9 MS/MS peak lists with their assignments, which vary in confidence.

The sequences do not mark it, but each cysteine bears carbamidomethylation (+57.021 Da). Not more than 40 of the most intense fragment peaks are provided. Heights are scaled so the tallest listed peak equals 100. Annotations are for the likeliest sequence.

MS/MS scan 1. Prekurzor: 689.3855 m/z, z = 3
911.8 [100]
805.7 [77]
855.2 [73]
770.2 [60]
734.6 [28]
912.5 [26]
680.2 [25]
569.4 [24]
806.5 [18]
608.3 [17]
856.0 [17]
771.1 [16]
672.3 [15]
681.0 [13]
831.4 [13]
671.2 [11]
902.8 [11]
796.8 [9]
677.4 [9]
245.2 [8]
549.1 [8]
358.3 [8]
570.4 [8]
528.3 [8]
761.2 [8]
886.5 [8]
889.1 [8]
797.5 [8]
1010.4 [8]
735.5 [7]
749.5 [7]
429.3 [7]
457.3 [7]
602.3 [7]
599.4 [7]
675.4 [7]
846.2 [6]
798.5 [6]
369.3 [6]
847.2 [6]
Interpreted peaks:
569.4 → y5
912.5 → y8 +DID
549.1 → y10²⁺ +PS
734.6 → y13²⁺ +TNR
770.2 → y14²⁺ +A
805.7 → y15²⁺ +A
855.2 → y16²⁺ +V
911.8 → y17²⁺ +I
608.3 → y17³⁺
245.2 → b2 +IM
358.3 → b3 +I
457.3 → b4 +V
528.3 → b5 +A
599.4 → b6 +A
749.5 → b14²⁺
761.2 → y14-H2O²⁺
846.2 → y16-H2O²⁺
429.3 → a4
570.4 → y5 isotope
Sequences that fit:
* IMIVAATNRPSDIDPAILR | high, 99%
Calculated monoisotopic mass: 2065.1354 Da | Precursor error: -0.4 ppm | Bonds covered: 8 of 18 | Stretches of unproven order: I1-M2, T7-R9, P10-S11, D12-D14, P15-R19

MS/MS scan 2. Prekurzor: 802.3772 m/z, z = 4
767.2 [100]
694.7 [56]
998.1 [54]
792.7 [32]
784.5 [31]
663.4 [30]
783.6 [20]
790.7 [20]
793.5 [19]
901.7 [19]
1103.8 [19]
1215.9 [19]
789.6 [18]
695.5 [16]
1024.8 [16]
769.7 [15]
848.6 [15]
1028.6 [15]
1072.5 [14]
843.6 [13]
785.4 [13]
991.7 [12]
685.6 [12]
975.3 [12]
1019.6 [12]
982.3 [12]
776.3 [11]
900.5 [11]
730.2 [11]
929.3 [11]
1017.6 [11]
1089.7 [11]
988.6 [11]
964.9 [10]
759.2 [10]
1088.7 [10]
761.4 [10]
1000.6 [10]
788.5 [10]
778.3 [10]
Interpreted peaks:
663.4 → y5
776.3 → y6 +I
1019.6 → y8 +DQ
982.3 → y16²⁺
998.1 → y25³⁺
1000.6 → b17²⁺
784.5 → b7-H2O
785.4 → b7-H2O isotope
Sequences that fit:
* TLVMLDEQGEQLDRIEEGMDQINQDMR | low, 45%
* TLVMIDEQGEQLDRIEEGMDQINQDMR | low, 45%

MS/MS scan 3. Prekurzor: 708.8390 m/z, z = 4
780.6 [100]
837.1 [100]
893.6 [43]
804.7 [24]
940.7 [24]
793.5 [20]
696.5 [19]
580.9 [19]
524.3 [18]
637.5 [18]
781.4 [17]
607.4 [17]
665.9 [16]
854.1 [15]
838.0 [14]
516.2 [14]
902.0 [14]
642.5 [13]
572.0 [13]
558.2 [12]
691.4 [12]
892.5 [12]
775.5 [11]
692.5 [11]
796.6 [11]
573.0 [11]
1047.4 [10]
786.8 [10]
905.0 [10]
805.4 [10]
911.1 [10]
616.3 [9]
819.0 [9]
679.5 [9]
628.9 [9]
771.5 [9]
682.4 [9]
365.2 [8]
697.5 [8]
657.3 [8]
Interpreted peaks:
642.5 → y11²⁺
780.6 → y13²⁺ +EF
837.1 → y14²⁺ +I
893.6 → y15²⁺ +L
1047.4 → b9
524.3 → b9²⁺
580.9 → b10²⁺ +L
637.5 → b11²⁺ +I
775.5 → b13²⁺ +EF
819.0 → b14²⁺ +S
Sequences that fit:
* KIDNDFANELIEFSTGYEHGEYIK | fairly high, 90%
Calculated monoisotopic mass: 2831.3290 Da | Precursor error: -0.7 ppm | Bonds covered: 5 of 23 | Stretches of unproven order: K1-E9, E12-F13, T15-K24

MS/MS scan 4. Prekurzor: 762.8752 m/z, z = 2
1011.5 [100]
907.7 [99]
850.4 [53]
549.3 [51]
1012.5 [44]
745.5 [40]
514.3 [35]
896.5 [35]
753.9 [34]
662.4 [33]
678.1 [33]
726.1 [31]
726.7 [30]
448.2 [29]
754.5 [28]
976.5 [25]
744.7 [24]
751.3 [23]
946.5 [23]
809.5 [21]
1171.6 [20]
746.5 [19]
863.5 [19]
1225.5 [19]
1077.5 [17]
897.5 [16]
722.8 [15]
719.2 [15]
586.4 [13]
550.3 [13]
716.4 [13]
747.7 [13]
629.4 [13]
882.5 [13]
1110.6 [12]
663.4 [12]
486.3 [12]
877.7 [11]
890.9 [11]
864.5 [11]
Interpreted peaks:
448.2 → y4
549.3 → y5 +T
662.4 → y6 +L
809.5 → y7 +F
896.5 → y8 +S
1011.5 → y9 +D
1110.6 → y10 +V
1225.5 → y11 +D
678.1 → y12²⁺ +E
514.3 → b5
629.4 → b6 +D
716.4 → b7 +S
863.5 → b8 +F
976.5 → b9 +L
1077.5 → b10 +T
486.3 → a5
753.9 → precursor-H2O²⁺
550.3 → y5 isotope
663.4 → y6 isotope
864.5 → b8 isotope
897.5 → y8 isotope
1012.5 → y9 isotope
Sequences that fit:
* GIEDVDSFLTTAEK | high, 99%
Calculated monoisotopic mass: 1523.7355 Da | Precursor error: +0.2 ppm | Bonds covered: 9 of 13 | Stretches of unproven order: G1-I2, T11-K14

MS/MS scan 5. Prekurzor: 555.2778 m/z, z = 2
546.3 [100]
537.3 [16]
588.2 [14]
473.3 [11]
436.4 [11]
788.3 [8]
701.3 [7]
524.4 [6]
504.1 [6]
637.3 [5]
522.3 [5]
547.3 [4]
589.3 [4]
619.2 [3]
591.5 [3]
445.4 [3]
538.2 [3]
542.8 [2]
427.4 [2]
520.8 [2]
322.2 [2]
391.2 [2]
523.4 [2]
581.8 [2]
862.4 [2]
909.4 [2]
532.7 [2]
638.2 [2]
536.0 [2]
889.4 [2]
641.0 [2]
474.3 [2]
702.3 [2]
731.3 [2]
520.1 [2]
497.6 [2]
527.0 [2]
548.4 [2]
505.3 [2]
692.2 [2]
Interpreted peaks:
473.3 → y4
588.2 → y5 +D
701.3 → y6 +I
788.3 → y7 +S
889.4 → y8 +T
445.4 → y8²⁺
322.2 → b3 +YGT
522.3 → b5 +SI
637.3 → b6 +D
862.4 → b8 +PQ
436.4 → y8-H2O²⁺
391.2 → b4-H2O
619.2 → b6-H2O
546.3 → precursor-H2O²⁺
474.3 → y4 isotope
523.4 → b5 isotope
589.3 → y5 isotope
638.2 → b6 isotope
702.3 → y6 isotope
Sequences that fit:
* YGTSIDPQTK | high, 99%
Calculated monoisotopic mass: 1108.5401 Da | Precursor error: +0.9 ppm | Bonds covered: 6 of 9 | Stretches of unproven order: Y1-G2, P7-Q8, T9-K10

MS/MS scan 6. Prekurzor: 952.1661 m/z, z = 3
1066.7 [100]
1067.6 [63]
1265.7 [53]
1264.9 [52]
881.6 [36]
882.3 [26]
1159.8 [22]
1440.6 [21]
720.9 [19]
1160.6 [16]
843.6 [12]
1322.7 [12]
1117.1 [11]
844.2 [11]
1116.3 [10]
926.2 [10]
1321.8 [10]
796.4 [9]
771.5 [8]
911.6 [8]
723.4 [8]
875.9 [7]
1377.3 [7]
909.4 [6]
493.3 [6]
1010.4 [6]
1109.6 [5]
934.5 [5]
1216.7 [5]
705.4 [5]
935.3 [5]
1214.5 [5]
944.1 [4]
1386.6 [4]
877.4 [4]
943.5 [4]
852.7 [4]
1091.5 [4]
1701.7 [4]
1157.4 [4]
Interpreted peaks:
882.3 → y17²⁺
1066.7 → y21²⁺
1116.3 → y22²⁺ +V
1159.8 → y23²⁺ +S
1264.9 → y25²⁺ +PL
843.6 → y25³⁺
1321.8 → y26²⁺ +N
881.6 → y26³⁺
723.4 → b7
1091.5 → b11
705.4 → b7-H2O
Sequences that fit:
* LVNPLSVPLTGGSLCMEGPGMVKPSSVK | fairly high, 90%
Calculated monoisotopic mass: 2853.4802 Da | Precursor error: -1.3 ppm | Bonds covered: 6 of 27 | Stretches of unproven order: L1-V2, P4-L5, P8-G11, G12-K28

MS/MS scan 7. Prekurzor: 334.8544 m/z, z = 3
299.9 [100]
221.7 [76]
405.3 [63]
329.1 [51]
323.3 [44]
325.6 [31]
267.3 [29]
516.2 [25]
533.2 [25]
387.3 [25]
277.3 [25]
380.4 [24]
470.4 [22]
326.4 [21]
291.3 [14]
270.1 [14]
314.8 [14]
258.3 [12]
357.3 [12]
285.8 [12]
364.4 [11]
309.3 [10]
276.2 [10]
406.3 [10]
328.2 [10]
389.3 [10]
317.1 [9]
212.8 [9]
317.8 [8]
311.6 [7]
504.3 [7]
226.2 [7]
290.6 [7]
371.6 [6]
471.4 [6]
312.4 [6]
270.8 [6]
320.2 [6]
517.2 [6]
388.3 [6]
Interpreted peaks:
276.2 → y2 +EK
405.3 → y3 +E
533.2 → y4 +Q
267.3 → y4²⁺
380.4 → y6²⁺ +LI
357.3 → b3 +DKL
470.4 → b4 +I
299.9 → b5²⁺ +Q
364.4 → b6²⁺ +E
387.3 → y3-H2O
226.2 → b2-H2O
329.1 → precursor-H2O³⁺
406.3 → y3 isotope
471.4 → b4 isotope
Sequences that fit:
* DKLIQEEK | high, 99%
Calculated monoisotopic mass: 1001.5393 Da | Precursor error: +2.0 ppm | Bonds covered: 5 of 7 | Stretches of unproven order: D1-K2, E7-K8

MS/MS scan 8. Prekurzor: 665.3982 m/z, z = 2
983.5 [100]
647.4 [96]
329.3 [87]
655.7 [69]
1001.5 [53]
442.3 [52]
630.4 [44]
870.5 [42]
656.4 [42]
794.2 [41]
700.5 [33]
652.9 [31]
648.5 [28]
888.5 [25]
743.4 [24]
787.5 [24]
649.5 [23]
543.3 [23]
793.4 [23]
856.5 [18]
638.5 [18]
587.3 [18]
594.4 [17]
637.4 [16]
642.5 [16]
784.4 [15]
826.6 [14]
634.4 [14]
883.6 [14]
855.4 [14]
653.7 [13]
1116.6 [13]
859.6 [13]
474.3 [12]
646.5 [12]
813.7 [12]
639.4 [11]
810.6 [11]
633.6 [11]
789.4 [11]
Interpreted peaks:
329.3 → y3 +PGR
442.3 → y4 +L
543.3 → y5 +T
630.4 → y6 +S
743.4 → y7 +L
856.5 → y8 +L
1116.6 → y10 +FI
474.3 → b4
587.3 → b5 +L
700.5 → b6 +L
787.5 → b7 +S
888.5 → b8 +T
1001.5 → b9 +L
870.5 → b8-H2O
983.5 → b9-H2O
656.4 → precursor-H2O²⁺
Sequences that fit:
* NVFILLSTLPGR | high, 99%
Calculated monoisotopic mass: 1328.7816 Da | Precursor error: +0.2 ppm | Bonds covered: 7 of 11 | Stretches of unproven order: N1-V2, F3-I4, P10-R12

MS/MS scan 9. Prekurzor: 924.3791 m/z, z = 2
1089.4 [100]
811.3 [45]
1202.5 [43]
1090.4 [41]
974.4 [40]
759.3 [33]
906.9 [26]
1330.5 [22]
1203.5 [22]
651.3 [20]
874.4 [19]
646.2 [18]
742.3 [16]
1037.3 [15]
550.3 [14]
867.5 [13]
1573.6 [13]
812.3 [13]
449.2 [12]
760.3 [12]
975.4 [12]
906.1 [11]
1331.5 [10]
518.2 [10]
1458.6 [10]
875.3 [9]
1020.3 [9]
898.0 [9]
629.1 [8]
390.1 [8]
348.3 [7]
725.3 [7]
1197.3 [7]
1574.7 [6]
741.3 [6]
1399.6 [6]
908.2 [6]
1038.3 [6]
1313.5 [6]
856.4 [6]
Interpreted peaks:
348.3 → y3 +SNK
449.2 → y4 +T
550.3 → y5 +T
651.3 → y6 +T
811.3 → y7 +C
974.4 → y8 +Y
1089.4 → y9 +D
1202.5 → y10 +I
1330.5 → y11 +Q
1458.6 → y12 +Q
1573.6 → y13 +D
867.5 → y14²⁺ +C
390.1 → b3 +NCD
518.2 → b4 +Q
646.2 → b5 +Q
759.3 → b6 +I
874.4 → b7 +D
1037.3 → b8 +Y
1197.3 → b9 +C
1399.6 → b11 +TT
1313.5 → y11-NH3
629.1 → b5-NH3
741.3 → b6-H2O
742.3 → b6-NH3
856.4 → b7-H2O
1020.3 → b8-NH3
760.3 → b6 isotope
812.3 → y7 isotope
875.3 → b7 isotope
975.4 → y8 isotope
1038.3 → b8 isotope
1090.4 → y9 isotope
1203.5 → y10 isotope
1331.5 → y11 isotope
1574.7 → y13 isotope
Sequences that fit:
* NCDQQIDYCTTTSNK | high, 99%
Calculated monoisotopic mass: 1846.7462 Da | Precursor error: -1.4 ppm | Bonds covered: 12 of 14 | Stretches of unproven order: S13-K15

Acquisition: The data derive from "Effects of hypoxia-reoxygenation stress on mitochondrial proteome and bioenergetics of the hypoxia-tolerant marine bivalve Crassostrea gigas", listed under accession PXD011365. The sample was prepared from Magallana gigas. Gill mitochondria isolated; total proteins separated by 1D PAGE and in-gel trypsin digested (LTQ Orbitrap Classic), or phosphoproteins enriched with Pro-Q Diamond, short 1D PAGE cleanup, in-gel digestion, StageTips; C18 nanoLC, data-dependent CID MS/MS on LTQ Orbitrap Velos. The protein sample was treated with trypsin for digestion. Expect fragment mass errors of up to 0.5 m/z.